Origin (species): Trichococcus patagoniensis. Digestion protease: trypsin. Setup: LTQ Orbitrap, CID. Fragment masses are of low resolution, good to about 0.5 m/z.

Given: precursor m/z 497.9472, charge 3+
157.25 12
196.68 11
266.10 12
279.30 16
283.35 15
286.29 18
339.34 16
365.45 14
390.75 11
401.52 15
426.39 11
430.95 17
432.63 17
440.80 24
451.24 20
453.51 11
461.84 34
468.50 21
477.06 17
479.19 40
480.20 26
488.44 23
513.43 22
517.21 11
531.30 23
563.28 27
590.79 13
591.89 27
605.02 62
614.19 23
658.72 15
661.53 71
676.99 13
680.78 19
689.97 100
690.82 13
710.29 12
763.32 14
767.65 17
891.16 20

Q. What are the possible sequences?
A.
1. IGLM(+15.99)GIKPTYPSAK - high

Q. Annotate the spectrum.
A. 365.45 b_7^2; 430.95 b_4; 531.30 y_10^2; 605.02 y_11^2; 661.53 y_12^2; 689.97 y_13^2; 763.32 y_7; 891.16 y_8

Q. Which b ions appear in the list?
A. b4 and b7.

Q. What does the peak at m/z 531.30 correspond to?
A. m/z 531.30 is labelled y_10^2, which refers to the last 10 residues (GIKPTYPSAK), charge 2+.

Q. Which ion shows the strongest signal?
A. The ion y_13^2 gives the peak at m/z 689.97; it corresponds to the last 13 residues (GLMGIKPTYPSAK), charge 2+.